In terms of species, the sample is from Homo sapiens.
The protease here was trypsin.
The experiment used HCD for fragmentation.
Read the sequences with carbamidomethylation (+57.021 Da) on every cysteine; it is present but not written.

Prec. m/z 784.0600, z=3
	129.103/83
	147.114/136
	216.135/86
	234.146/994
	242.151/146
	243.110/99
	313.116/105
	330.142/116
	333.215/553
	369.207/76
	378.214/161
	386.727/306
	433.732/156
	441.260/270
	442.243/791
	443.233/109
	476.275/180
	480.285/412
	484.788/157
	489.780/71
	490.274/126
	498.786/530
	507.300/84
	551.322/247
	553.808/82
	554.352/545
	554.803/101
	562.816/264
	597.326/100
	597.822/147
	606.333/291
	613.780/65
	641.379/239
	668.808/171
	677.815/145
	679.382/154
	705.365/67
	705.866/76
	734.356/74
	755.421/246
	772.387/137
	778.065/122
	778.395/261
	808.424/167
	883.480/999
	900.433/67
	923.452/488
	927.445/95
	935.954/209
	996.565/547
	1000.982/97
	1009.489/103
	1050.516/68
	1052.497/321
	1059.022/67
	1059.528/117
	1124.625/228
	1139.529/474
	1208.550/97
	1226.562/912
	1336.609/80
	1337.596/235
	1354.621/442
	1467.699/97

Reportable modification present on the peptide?
No modifications to list.

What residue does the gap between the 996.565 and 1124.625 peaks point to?
For a gap of 128.060, the match is glutamine (Q), with residue mass 128.059.

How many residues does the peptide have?
A total of 21 residues.

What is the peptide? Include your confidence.
RNGLLSNQLQSSEDEQAFVSK - fairly confident, 90%

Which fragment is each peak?
- b8, 883.480
- y2, 234.146
- y11, 1226.562
- b8^2, 442.243
- y3, 333.215
- b9, 996.565
- b9^2, 498.786
- y8, 923.452
- y10, 1139.529
- y12, 1354.621
- y4, 480.285
- y9, 1052.497
- b11^2, 606.333
- b4, 441.260
- b10^2, 562.816
- p-NH3^3, 778.395
- y5, 551.322
- b7, 755.421
- b6, 641.379
- y12-NH3, 1337.596
- b10, 1124.625
- b17^2, 935.954
- y12-H2O^2, 668.808
- y7, 808.424
- b7^2, 378.214
- b8-NH3^2, 433.732
- y6, 679.382
- b11-NH3^2, 597.822
- int. QL, 242.151
- y12^2, 677.815
- y1, 147.114
- b9-NH3^2, 490.274
- p-H2O^3, 778.065
- b19^2 isotope, 1059.528
- int. SNQ, 330.142
- b18^2, 1009.489
- b11-H2O^2, 597.326
- int. NQ, 243.110
- y13, 1467.699
- y11-H2O, 1208.550
- b18-NH3^2, 1000.982
- b17-NH3^2, 927.445
- y2-H2O, 216.135
- y1-H2O, 129.103
- b10-H2O^2, 553.808
- y12-H2O, 1336.609
- b13-H2O^2 isotope, 705.866
- b7-H2O^2, 369.207
- y13^2, 734.356
- b9-H2O^2, 489.780
- b19-NH3^2, 1050.516
- b16^2, 900.433
- b19^2, 1059.022
- b13-H2O^2, 705.365
- y11^2, 613.780

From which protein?
A-type voltage-gated potassium channel KCND2 (KCND2, Q9NZV8), residues 449 to 469.

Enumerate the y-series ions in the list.
y1, y2, y3, y4, y5, y6, y7, y8, y9, y10, y11, y12 and y13.

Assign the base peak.
Peak at m/z 883.480, assigned b8: the first 8 residues (RNGLLSNQ), charge 1+.